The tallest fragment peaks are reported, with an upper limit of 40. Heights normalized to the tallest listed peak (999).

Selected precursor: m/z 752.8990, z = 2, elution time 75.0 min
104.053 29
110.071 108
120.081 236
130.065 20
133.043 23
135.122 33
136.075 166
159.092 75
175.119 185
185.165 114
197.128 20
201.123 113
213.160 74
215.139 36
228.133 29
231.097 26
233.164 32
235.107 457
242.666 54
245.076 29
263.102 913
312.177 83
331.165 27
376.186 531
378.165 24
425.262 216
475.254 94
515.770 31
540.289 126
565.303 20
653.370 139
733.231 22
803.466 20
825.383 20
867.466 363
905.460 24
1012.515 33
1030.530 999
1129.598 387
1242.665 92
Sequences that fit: {"DFLVYDVLDLHR": "99%"}
Calculated monoisotopic mass: 1503.7722 Da
Explained intensity: 88%
Cleavages seen: 9 of 11
Protein: Glutathione S-transferase Mu 1 (GSTM1, P09488)
Stretches of unproven order: D1-F2, D6-V7
Ion assignments:
1030.53	y8
263.10	b2
376.19	b3
235.11	a2
1129.60	y9
867.47	y7
120.08	immonium F
425.26	y3
175.12	y1
136.08	immonium Y
653.37	y5
540.29	y4
185.17	int(LV-CO)
110.07	immonium H
475.25	b4
312.18	y2
213.16	int(LV)
1012.52	y8-H2O
515.77	y8²⁺
378.17	int(VYD)
565.30	y9²⁺

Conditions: Species sampled: Homo sapiens. Conditions of this sample: strain: HCA2-hTert; material: primary fibroblasts; genotype: ATG7 knockout; treatment: heavy SILAC labeling (13C6 Arg, 13C6 Lys); time: 6 days of labeling; medium: SILAC MEM with 15% dialyzed FBS; setting: confluent quiescent culture. Fragmentation was carried out by HCD.